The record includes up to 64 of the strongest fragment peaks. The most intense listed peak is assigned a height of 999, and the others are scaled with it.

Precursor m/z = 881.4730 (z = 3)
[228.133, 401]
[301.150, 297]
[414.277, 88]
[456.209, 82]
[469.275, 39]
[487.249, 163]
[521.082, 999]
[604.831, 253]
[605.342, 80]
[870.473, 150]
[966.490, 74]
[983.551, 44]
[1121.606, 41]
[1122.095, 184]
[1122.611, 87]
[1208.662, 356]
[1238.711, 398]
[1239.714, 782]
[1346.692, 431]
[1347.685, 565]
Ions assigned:
b2 228.133
y11 1208.662
y11 2+ 604.831
y8 870.473
y4 414.277
int PVSGD 456.209
y9 983.551
b4 469.275
Peptide candidates:
1. VQLQPVNISPVSGDPQLNLDNPIGK, 0.90
Molecular formula: C116H192N32O38
Cleavages seen: 6 of 24
Organism: Pseudomonas putida
Order taken from the database: V1-Q2, L3-Q4, P5-D14, P15-Q16, N18-N21, P22-K25

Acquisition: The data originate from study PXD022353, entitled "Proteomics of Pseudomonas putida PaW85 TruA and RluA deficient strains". Origin (species): Pseudomonas putida KT2440. Conditions of this sample: strain: PaW85 (KT2440 isogenic); material: whole cells; genotype: wild type; medium: M9 glucose + casamino acids; time: mid-log phase. The protease here was trypsin. The mass spectrometer used for acquisition was LTQ Orbitrap XL.